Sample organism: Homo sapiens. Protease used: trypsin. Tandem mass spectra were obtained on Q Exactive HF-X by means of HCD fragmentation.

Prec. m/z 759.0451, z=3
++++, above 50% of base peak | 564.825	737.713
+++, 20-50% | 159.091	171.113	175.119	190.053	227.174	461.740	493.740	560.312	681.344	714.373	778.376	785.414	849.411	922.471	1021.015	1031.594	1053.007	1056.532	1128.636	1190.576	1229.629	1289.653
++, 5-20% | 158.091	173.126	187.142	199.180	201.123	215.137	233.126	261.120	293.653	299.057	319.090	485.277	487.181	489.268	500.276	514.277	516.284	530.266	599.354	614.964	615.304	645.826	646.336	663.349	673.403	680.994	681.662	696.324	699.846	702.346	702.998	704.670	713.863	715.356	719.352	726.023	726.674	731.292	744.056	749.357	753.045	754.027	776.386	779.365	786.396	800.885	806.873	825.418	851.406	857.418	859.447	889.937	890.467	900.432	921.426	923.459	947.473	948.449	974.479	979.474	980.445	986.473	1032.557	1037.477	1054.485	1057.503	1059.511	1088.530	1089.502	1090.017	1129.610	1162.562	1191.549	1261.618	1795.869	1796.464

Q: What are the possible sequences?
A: VAFDELVREMVHADVELM(ox)R (near certain)

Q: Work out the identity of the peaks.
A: 175.12 = y1, 663.35 = y5, 778.38 = y6, 849.41 = y7, 986.47 = y8, 493.74 = y8++, 979.47 = y16++, 1053.01 = y17++, 702.35 = y17+++, 1088.53 = y18++, 726.02 = y18+++, 171.11 = b2, 1190.58 = b10, 1289.65 = b11, 713.86 = b12++, 158.09 = y1-NH3, 599.35 = y5-CH4SO, 714.37 = y6-CH4SO, 785.41 = y7-CH4SO, 922.47 = y8-CH4SO, 461.74 = y8-CH4SO++, 947.47 = y16-CH4SO++, 1021.02 = y17-CH4SO++, 1056.53 = y18-CH4SO++, 737.71 = p-CH4SO+++, 753.05 = p-H2O+++